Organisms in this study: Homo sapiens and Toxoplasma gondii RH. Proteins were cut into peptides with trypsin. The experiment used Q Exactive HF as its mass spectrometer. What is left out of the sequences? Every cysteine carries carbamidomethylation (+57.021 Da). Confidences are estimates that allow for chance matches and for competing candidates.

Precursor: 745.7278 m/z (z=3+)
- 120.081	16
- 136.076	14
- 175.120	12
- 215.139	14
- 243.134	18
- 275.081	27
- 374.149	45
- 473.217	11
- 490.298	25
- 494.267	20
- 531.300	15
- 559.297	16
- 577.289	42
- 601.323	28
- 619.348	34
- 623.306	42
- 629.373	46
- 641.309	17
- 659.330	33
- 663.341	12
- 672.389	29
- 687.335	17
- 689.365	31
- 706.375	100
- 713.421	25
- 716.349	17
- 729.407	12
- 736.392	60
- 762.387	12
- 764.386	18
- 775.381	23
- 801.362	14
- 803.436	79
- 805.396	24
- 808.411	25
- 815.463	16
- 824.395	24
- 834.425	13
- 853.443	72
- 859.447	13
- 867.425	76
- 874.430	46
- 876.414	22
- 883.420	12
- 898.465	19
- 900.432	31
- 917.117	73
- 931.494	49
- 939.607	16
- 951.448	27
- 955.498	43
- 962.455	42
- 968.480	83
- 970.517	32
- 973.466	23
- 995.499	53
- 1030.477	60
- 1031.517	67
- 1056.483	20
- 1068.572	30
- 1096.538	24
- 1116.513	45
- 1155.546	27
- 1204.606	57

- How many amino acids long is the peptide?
  20 residues in total.

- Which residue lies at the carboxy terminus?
  K, that is, lysine.

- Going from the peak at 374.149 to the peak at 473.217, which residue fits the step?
  Gap 99.068: valine (V), residue mass 99.068.

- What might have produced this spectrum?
  CNVVGKPVITATQMLESM[+15.9949]IK (0.99)

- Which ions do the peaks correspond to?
  275.081 is b(2); 374.149 is b(3); 473.217 is b(4); 494.267 is y(4); 623.306 is y(5); 641.309 is b(6)-NH3; 672.389 is y(6)-CH4SO; 736.392 is y(6); 803.436 is y(7)-CH4SO; 867.425 is y(7); 931.494 is y(8)-CH4SO; 995.499 is y(8); 1068.572 is b(10); 1096.538 is y(9)

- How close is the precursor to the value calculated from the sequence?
  Calculation gives m/z 745.7230, hence an error of +6.4 ppm.

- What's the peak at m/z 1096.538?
  m/z 1096.538: y(9), the last 9 residues (TQMLESMIK), charge 1+.